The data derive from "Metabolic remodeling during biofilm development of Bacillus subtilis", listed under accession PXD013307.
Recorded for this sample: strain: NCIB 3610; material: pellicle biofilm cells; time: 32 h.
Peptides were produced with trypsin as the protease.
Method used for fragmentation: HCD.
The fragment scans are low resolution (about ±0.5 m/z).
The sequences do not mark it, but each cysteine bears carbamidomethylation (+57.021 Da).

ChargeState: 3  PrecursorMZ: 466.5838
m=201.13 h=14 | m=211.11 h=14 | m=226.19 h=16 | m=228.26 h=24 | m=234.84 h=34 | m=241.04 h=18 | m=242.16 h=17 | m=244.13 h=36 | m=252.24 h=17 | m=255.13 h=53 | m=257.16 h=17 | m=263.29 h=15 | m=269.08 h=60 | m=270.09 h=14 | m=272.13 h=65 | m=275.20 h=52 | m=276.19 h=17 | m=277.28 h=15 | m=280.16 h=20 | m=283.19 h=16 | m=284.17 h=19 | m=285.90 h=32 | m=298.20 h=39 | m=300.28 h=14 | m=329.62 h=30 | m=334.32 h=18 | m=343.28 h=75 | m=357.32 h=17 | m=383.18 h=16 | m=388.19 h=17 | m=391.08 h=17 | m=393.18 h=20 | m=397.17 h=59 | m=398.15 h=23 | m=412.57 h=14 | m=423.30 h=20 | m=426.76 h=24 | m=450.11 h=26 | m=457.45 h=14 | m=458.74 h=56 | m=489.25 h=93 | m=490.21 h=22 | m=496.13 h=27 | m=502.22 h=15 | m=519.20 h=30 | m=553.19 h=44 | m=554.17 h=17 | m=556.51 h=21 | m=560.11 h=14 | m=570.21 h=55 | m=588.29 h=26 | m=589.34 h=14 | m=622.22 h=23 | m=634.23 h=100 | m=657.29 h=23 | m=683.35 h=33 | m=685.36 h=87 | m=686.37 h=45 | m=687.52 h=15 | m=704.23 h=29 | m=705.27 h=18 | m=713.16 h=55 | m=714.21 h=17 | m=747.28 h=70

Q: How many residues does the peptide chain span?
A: Length: 12 residues.

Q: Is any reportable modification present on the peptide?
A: No modification to report.

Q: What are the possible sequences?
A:
#1 MHQVGCPVTIKK, probability 99%

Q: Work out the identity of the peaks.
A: y11++ = 634.23, y4 = 489.25, y6 = 685.36, y6++ = 343.28, b2 = 269.08, b3 = 397.17, b6 = 713.16, y2 = 275.20, y6 M+1 = 686.37, b5 = 553.19, b4 = 496.13, y5 = 588.29, y4 M+1 = 490.21, y7++ = 423.30, a2 = 241.04, y2-H2O = 257.16, y3 = 388.19, b6++ = 357.32, b6 M+1 = 714.21, b5 M+1 = 554.17, y5 M+1 = 589.34

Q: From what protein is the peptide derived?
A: Homoserine dehydrogenase (hom, P19582), residues 30 to 41.

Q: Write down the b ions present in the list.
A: b2, b3, b4, b5 and b6.

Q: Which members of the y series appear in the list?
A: y2, y3, y4, y5, y6, y7 and y11.